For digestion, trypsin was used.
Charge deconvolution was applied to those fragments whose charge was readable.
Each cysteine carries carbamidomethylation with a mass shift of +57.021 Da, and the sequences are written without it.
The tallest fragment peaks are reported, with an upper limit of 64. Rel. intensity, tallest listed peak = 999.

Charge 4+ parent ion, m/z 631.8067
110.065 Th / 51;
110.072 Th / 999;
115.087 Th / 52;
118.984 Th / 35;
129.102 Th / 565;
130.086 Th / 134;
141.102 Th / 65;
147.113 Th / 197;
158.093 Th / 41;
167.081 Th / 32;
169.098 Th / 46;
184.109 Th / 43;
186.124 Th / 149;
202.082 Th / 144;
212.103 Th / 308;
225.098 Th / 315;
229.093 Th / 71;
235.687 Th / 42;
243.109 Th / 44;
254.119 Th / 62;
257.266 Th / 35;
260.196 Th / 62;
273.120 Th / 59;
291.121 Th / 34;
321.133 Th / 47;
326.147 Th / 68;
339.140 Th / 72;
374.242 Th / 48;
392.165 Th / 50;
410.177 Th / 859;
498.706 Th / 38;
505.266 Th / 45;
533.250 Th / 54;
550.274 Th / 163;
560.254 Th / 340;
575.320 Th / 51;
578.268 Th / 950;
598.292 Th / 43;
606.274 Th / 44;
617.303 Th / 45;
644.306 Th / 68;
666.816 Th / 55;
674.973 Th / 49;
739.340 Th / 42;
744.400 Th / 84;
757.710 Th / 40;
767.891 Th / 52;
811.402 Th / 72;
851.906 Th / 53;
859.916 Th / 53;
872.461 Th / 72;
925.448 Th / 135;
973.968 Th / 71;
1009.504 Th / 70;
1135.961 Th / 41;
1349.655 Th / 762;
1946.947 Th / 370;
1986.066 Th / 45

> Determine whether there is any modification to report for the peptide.
Negative.

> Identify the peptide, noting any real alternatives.
1. HSNAPAPNNSGKPNEHQNQQNLK: secure

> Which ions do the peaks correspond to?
{"Imm-H": 110.072, "b6+": 578.268, "b4+": 410.177, "y11+": 1349.655, "y1-H2O+": 129.102, "y17+": 1946.947, "b6-H2O+": 560.254, "b2+": 225.098, "int(PN)": 212.103, "y1+": 147.113, "a6+": 550.274, "int(GK)": 186.124, "int(SN)": 202.082, "y16++": 925.448, "y1-NH3+": 130.086, "y6+": 744.400, "y7+": 872.461, "y14++": 811.402, "b3+": 339.140, "y17++": 973.968, "int(NN)": 229.093, "y8+": 1009.504, "int(PNN)": 326.147, "int(AP-CO)": 141.102, "b5++": 254.119, "y2+": 260.196, "int(SNA)": 273.120, "y11-NH3++": 666.816, "y15-NH3++": 859.916, "y13++": 767.891, "b4-H2O+": 392.165, "b19+++": 674.973, "y3+": 374.242, "b3-H2O+": 321.133, "int(AP)": 169.098, "y8++": 505.266, "y16+++": 617.303, "int(QN)": 243.109, "int(PNNSGK)": 598.292, "int(PN-CO)": 184.109}

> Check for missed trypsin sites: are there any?
No site was missed.

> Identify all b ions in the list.
b2, b3, b4, b5, b6 and b19.

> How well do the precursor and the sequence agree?
The expected m/z is 631.8064, making the error +0.5 ppm.